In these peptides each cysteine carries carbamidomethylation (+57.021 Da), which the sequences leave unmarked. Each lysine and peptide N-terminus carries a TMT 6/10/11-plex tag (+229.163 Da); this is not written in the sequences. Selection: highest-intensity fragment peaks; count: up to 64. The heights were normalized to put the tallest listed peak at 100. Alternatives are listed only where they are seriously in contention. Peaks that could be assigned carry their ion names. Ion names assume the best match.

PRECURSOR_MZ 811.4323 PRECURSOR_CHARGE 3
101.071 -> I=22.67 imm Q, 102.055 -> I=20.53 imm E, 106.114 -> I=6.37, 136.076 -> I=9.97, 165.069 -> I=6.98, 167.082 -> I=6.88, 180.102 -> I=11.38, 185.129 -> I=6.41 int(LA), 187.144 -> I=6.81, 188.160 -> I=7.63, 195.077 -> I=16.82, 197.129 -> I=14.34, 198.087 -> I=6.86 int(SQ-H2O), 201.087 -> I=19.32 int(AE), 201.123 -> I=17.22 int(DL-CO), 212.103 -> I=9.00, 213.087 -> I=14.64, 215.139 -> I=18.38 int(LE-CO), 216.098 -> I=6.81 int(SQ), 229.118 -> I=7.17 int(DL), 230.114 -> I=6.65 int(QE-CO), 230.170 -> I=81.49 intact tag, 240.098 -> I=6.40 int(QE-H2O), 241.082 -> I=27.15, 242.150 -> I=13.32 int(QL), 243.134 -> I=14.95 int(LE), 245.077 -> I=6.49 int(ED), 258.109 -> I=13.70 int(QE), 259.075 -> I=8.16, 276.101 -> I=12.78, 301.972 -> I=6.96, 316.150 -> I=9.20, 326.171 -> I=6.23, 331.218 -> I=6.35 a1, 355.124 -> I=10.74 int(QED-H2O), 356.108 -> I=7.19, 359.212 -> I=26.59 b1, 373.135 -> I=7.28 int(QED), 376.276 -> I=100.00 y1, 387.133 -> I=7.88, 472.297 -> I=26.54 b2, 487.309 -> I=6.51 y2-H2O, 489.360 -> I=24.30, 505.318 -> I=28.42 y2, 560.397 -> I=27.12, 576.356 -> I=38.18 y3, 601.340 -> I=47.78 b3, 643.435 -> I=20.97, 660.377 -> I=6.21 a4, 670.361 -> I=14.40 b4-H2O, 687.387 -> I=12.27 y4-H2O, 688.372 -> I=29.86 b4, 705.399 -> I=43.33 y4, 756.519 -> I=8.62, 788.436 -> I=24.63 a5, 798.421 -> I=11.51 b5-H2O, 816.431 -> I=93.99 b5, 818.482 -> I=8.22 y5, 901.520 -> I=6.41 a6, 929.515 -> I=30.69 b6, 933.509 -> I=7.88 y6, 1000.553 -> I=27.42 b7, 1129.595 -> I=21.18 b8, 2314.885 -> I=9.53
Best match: ELESQLAEIQEDLEAEK
Confidence in the match: near certain
Molecular formula: C99[13C]8H176N22[15N]2O39; Mass error: +0.6 ppm; Backbone bonds with an ion: 14 of 16; Order not fixed by the main ion series: I9-E11

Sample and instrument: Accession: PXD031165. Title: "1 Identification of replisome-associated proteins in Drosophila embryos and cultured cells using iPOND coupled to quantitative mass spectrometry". Source organism: Drosophila melanogaster. Sample details: material: whole embryos; time: 3-5 h after egg laying (post-MZT); extract: iPOND streptavidin pull-down of EdU-labelled nascent chromatin; multiplexed conditions: EdU pulse and thymidine chase replicates. The proteins had been digested by trypsin. MS2 fragmentation method: HCD.